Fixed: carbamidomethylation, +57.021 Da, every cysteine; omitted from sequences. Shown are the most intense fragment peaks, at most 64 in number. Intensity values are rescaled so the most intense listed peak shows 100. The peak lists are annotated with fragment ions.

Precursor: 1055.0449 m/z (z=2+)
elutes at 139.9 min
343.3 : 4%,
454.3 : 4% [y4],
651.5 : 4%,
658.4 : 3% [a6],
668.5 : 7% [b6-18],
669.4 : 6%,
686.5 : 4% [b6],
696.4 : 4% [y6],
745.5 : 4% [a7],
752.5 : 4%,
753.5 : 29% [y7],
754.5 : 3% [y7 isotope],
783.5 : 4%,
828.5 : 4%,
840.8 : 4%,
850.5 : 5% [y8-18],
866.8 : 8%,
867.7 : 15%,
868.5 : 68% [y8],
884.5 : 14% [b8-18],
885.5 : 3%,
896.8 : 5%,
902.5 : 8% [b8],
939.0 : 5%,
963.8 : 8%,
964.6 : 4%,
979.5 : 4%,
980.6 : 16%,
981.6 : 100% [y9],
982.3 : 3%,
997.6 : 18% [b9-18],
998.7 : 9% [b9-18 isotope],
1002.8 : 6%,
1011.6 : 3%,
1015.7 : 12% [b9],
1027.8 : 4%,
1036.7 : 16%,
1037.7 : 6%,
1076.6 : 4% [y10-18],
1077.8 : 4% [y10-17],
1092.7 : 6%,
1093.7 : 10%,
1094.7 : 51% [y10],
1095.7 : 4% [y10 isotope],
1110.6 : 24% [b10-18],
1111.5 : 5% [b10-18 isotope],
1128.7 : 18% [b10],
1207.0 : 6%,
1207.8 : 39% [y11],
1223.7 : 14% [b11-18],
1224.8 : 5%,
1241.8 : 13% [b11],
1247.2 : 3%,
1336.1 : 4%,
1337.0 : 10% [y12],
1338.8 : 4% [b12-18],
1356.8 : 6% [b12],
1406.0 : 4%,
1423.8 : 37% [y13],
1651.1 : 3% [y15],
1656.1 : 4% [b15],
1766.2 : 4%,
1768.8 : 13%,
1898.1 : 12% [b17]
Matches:
#1 TIEDNLSELILDGNQIEGK[Label:13C(6)15N(2)]: very high
Chemical formula: C83[13C]6H149N21[15N]2O35; Calculated monoisotopic mass: 2108.0728 Da; Bond coverage: 11 of 18; Protein: ATP-dependent Clp protease ATP-binding subunit ClpC (clpC, Q99W78); Species: Staphylococcus aureus; Observed mass: 2108.075 Da; Residues the ladder does not order: T1-D4, N5-L6, N14-Q15, I16-E17, G18-K19

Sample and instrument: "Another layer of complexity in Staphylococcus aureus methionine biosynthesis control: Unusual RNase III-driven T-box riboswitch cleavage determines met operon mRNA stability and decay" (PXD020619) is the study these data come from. Organism: Staphylococcus aureus subsp. aureus str. Newman. The peptides result from digestion with trypsin. Fragmentation was carried out by CID. Fragment masses are of low resolution, good to about 0.5 m/z.